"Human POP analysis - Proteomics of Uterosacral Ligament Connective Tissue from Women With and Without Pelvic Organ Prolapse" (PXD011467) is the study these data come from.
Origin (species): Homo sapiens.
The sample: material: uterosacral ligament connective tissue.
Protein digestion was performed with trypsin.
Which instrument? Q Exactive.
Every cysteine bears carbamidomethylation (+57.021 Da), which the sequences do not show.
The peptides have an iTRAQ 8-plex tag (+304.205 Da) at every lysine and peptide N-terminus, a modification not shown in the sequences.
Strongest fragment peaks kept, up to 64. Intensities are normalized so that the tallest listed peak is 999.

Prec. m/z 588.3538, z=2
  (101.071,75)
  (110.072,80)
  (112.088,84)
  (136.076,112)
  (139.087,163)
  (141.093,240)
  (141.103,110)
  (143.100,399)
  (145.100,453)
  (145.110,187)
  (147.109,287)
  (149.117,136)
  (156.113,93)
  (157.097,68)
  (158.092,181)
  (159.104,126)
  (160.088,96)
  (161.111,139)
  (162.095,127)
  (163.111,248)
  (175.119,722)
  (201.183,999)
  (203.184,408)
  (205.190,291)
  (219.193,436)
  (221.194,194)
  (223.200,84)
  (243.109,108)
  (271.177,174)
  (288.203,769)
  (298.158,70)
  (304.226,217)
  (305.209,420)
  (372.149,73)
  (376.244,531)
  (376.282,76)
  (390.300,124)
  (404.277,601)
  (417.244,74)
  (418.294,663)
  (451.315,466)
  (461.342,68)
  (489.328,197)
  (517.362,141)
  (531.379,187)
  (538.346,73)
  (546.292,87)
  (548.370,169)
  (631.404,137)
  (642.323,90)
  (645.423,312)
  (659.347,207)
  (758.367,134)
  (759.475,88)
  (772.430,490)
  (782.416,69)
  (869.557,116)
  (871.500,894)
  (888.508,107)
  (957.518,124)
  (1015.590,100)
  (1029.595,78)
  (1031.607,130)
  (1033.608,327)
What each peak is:
mz,ion
101.071,Imm-Q
112.088,Imm-R-NH3
158.092,y1-NH3
175.119,y1
271.177,y2-NH3
288.203,y2
372.149,int NQE
376.282,a1
404.277,b1
417.244,y3
517.362,b2
631.404,b3
642.323,y5-NH3
659.347,y5
772.430,y6
888.508,b5
Suggested sequence: VLNQELR
Chance of being right: 99%
Mods: only the fixed ones | Backbone bonds with an ion: 6 of 6 | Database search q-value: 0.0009 | Protein: Apolipoprotein D (APOD, P05090) | Measured neutral mass: 1174.693 Da | Order taken from the database: none